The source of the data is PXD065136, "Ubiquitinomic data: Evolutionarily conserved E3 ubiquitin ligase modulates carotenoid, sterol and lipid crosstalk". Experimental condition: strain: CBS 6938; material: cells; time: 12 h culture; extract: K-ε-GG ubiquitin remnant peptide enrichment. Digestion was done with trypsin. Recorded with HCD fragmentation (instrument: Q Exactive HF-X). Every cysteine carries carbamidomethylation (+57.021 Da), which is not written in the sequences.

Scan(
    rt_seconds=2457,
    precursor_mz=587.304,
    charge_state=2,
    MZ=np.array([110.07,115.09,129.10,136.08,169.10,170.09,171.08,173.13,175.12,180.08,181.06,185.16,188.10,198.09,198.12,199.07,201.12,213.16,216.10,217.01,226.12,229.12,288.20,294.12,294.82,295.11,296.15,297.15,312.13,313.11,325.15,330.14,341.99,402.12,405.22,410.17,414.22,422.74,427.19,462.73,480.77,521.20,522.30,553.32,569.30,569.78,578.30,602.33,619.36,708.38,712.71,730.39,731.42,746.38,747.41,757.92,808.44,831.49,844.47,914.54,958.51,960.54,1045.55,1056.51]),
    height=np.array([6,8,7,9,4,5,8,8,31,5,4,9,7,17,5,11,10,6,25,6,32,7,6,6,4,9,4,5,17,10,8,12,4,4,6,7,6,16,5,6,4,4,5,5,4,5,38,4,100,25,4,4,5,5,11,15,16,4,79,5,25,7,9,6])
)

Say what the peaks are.
y1: 175.12
y2: 288.20
y4: 522.30
y5: 619.36
y6: 747.41
y7: 844.47
y7++: 422.74
y8: 958.51
y9: 1045.55
b2: 216.10
b3: 330.14
b4: 427.19
y5-NH3: 602.33
y6-NH3: 730.39
y7-NH3++: 414.22
b2-H2O: 198.09
b2-NH3: 199.07
b3-H2O: 312.13
b3-NH3: 313.11
b4-NH3: 410.17
a2: 188.10
p-H2O++: 578.30
int. PQ-CO: 198.12
int. PQ: 226.12

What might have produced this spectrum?
QSNPQPSFIR, secure

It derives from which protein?
Tom7-domain-containing protein (A0A0F7SIN3), residues 36 to 45.

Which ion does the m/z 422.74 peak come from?
Peak at m/z 422.74, assigned y7++: the last 7 residues (PQPSFIR), charge 2+.

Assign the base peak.
m/z: 619.36 | Ion: y5 | Description: the last 5 residues (PSFIR), charge 1+

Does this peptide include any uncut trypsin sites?
Zero missed sites.